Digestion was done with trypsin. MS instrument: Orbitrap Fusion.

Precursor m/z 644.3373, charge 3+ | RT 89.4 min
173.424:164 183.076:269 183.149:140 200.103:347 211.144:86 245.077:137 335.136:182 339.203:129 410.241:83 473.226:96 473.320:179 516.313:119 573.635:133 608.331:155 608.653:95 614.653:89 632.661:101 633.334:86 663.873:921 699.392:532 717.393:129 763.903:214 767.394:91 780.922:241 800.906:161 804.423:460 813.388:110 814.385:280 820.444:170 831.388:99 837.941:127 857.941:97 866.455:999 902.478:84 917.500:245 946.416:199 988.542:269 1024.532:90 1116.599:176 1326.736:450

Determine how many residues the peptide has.
18 residues.

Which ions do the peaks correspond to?
y4 473.320, y6 +ED 717.393, y7 +S 804.423, y8 +I 917.500, y9 +A 988.542, y10 +Q 1116.599, y12 +PI 1326.736, y12^2+ 663.873, y13^2+ +A 699.392, y14^2+ +Y 780.922, y15^2+ +N 837.941, y16^2+ +G 866.455, b2 +AQ 200.103, y16-NH3^2+ 857.941, b2-NH3 183.076, int. PI-CO 183.149, int. PI 211.144, int. ED 245.077, int. GNY 335.136, int. PIQ 339.203, int. APIQ 410.241

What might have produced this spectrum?
AQGNYAPIQAISEDVRAK
Posterior probability: 99%

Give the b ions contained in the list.
b2.

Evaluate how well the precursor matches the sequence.
theoretical_mz=644.3376; error=-0.4 ppm.

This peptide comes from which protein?
Coenzyme F420-0:L-glutamate ligase (WMQ36_02600, A0ABV1D237, Enterocloster hominis), residues 58 to 75.